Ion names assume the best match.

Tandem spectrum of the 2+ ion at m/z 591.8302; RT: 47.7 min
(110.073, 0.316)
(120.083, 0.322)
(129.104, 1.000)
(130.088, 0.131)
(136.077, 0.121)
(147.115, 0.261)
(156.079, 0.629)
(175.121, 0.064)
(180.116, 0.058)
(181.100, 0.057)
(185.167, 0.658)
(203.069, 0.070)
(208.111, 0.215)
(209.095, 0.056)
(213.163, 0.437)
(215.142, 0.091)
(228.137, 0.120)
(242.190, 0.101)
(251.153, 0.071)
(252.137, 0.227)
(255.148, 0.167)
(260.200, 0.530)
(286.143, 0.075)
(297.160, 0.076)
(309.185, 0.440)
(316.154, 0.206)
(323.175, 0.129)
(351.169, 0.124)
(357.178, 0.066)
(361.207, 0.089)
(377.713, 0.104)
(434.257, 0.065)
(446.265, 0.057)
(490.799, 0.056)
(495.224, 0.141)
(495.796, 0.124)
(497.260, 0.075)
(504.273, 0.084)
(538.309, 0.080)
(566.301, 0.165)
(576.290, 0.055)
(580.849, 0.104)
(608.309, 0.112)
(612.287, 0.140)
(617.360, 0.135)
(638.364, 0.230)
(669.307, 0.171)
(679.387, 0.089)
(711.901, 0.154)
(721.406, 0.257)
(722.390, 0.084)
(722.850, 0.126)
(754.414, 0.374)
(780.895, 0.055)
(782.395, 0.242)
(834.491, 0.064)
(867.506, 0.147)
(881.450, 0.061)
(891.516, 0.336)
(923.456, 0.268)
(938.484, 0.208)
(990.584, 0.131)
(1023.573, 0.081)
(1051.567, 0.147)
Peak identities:
147.115: y1
260.200: y2
504.273: y4
617.360: y5
309.185: y5++
754.414: y6
377.713: y6++
867.506: y7
434.257: y7++
490.799: y8++
203.069: b2
316.154: b3
566.301: b5
679.387: b6
923.456: b8
129.104: y1-H2O
130.088: y1-NH3
242.190: y2-H2O
538.309: a5
495.224: internal-HIED
110.073: immonium H
Candidate: SDILHIEDLK - 99%
Molecular formula: C52H87N13O18
Matched intensity: 41%
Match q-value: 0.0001
Neutral mass: 1181.646 Da
Order not fixed by the main ion series: S1-D2, E7-D8

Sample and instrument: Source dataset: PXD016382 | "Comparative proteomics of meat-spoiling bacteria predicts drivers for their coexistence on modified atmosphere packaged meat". Peptides were generated by digestion with trypsin. The mass spectrometer used was Q Exactive HF-X, with HCD as the fragmentation method.